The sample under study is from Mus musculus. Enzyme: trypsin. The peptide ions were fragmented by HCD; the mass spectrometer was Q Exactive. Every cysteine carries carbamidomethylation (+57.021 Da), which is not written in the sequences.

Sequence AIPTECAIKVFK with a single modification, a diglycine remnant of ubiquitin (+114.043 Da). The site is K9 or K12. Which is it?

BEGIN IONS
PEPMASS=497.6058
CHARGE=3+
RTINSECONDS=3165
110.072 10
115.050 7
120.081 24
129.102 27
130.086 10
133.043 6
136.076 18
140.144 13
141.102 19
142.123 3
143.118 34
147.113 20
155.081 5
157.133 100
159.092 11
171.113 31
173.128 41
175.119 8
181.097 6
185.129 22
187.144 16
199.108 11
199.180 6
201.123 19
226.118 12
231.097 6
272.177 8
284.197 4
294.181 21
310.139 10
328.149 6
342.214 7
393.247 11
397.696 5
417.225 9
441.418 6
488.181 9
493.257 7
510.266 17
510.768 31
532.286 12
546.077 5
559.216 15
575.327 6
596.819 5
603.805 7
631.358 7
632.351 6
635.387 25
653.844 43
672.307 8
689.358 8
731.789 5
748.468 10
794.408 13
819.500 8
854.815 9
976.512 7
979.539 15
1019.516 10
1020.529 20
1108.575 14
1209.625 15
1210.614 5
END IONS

ion(s): y1 at 147.113, y2 at 294.181 and y3 at 393.247 | fits: K9 | does not fit: K12. The modification is assigned to K9: AIPTECAIK[GG]VFK.

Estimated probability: 99%
Peaks accounted for:
a2: 157.133
y10(2+): 653.844
y1-18: 129.102
y4: 635.387
imm. F: 120.081
b2: 185.129
y2: 294.181
y1: 147.113
y7: 979.539
int(PTECA): 559.216
y9: 1209.625
y8: 1108.575
y3: 393.247
int(PTE-18): 310.139
y5: 748.468
y1-17: 130.086
int(PTEC): 488.181
b6: 672.307
y6: 819.500
int(PTE): 328.149
imm. C(cam): 133.043